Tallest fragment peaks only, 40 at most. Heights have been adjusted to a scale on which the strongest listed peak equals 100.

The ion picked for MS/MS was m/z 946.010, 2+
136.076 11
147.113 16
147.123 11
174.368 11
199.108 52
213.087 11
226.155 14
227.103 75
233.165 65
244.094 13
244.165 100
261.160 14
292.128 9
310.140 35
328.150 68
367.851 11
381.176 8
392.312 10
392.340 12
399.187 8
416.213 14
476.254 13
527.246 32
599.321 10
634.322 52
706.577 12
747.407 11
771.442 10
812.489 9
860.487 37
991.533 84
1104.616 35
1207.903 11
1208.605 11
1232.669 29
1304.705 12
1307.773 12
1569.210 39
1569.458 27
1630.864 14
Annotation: 147.113 (y1 +K), 244.165 (y2 +P), 476.254 (y4 +TM), 634.322 (y6 +SA), 747.407 (y7 +L), 860.487 (y8 +L), 991.533 (y9 +M), 1104.616 (y10 +I), 1232.669 (y11 +Q), 1630.864 (y15), 261.160 (b2 +FL), 226.155 (y2-H2O), 233.165 (a2), 199.108 (int PE-CO), 227.103 (int PE), 310.140 (int PET-H2O), 328.150 (int PET), 399.187 (int PETA), 527.246 (int PETAQ)
Call: FLPETAQIMLLSATMPK
Confidence: 99%
Alternatives: none in contention
Cleavages seen: 10 of 16 | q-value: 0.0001 | Protein match: RNA helicase (G4LXB6) | Protein positions: 188-204 | Measured neutral mass: 1890.005 Da

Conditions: Derived from Schistosoma mansoni. The sample: material: esophageal fragment; time: adult, 45 days after mouse infection. The proteins underwent trypsin digestion.